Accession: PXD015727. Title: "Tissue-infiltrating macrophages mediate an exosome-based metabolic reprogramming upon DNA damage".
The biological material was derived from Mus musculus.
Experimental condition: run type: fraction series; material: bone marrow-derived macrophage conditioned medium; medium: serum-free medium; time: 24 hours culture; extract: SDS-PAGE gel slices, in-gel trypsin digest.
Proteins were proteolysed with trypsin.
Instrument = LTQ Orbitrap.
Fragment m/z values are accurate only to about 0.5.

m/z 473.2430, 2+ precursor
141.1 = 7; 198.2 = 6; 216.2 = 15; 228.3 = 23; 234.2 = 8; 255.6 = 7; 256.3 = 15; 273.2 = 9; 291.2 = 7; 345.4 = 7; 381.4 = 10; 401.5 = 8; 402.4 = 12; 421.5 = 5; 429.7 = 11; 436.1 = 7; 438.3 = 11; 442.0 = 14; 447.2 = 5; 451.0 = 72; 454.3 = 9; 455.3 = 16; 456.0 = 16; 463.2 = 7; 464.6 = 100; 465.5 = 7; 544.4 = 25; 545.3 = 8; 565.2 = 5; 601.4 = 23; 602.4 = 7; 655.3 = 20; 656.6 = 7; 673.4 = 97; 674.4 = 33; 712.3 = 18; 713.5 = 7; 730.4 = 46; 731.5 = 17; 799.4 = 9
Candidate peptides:
#1 [Carbamidomethyl]-SKEYFSK - weak, 55%
#2 SK[Carbamidomethyl]EYFSK - very weak, 10%
#3 other - very weak, 35%
These differ only in where the modification sits.
Precursor neutral mass: 944.471 Da
Peaks accounted for for the first candidate:
- p-H2O²⁺, 464.6
- y5, 673.4
- y5 13C, 674.4
- y4, 544.4
- y5-H2O, 655.3
- b5, 712.3
- y2-H2O, 216.2
- b2-NH3, 256.3
- b3, 402.4
- y3, 381.4
- b6, 799.4
- b2, 273.2
- y4 13C, 545.3
- y2, 234.2
- y6²⁺, 401.5
- b5 13C, 713.5
- b4, 565.2